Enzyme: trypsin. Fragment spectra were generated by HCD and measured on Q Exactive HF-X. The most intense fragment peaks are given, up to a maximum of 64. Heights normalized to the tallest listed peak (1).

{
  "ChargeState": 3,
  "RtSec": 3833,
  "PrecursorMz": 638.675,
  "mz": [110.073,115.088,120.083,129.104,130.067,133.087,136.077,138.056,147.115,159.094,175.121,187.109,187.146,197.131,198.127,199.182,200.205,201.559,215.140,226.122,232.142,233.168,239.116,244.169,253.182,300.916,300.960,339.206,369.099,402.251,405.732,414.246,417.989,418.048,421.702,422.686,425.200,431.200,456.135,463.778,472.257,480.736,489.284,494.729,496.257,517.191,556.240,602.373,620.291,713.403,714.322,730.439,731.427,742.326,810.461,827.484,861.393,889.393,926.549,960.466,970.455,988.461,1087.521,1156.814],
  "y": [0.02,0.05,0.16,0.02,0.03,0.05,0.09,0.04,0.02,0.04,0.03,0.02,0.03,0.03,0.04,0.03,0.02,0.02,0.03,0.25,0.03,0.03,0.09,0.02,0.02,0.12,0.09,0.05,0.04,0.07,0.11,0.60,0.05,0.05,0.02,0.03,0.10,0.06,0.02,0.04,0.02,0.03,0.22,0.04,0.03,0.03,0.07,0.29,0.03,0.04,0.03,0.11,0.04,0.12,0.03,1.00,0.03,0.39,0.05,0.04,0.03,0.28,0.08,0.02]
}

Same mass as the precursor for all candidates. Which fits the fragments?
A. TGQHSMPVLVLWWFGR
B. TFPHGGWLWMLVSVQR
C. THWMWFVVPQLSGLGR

C
Count the b and y ions that match: 2 for A, 3 for B and 17 for C.

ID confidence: 99%
What each peak is: y8 827.484; y8²⁺ 414.246; b6 889.393; y6 602.373; b7 988.461; int PQ 226.122; y5 489.284; imm. F 120.083; b5 742.326; y8-NH3²⁺ 405.732; b3 425.200; b2 239.116; b8 1087.521; b4 556.240; y4 402.251; int PQL 339.206; y9 926.549; a7 960.466; int PQ-CO 198.127; imm. W 159.094; y7-NH3 713.403; b7²⁺ 494.729; y9²⁺ 463.778; a6 861.393; y8-NH3 810.461; y1 175.121; y2 232.142; b7-H2O 970.455; int VP 197.131; a5 714.322; imm. H 110.073; y5-NH3 472.257